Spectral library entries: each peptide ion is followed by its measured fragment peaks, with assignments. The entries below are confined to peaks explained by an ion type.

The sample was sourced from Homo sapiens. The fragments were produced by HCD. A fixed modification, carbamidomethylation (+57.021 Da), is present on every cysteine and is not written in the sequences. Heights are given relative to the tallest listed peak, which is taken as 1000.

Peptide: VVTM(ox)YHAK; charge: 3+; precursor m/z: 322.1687
'110.07','436' [H immonium]
'129.10','606' [y1-H2O]
'130.09','399' [y1-NH3]
'136.08','243' [Y immonium]
'147.11','524' [y1]
'171.15','1000' [a2]
'199.14','147' [b2]
'201.12','229' [y2-NH3]
'209.10','142' [int(HA)]
'218.15','252' [y2]
'273.13','77' [int(YH-CO)]
'301.13','263' [int(YH)]
'301.16','96' [y5-CH4SO++]
'333.16','106' [y5++]
'351.68','354' [y6-CH4SO++]
'355.21','250' [y3]
'372.17','134' [int(YHA)]
'374.68','160' [y6-H2O++]
'383.68','564' [y6++]
'401.22','130' [y7-CH4SO++]
'433.22','93' [y7++]
'448.17','79' [int(M(ox)YH)]
'518.27','637' [y4]
'549.21','68' [int(TM(ox)YH)]
'601.31','332' [y5-CH4SO]
'665.31','414' [y5]
'702.36','286' [y6-CH4SO]
'766.36','425' [y6]
Reliability: 99%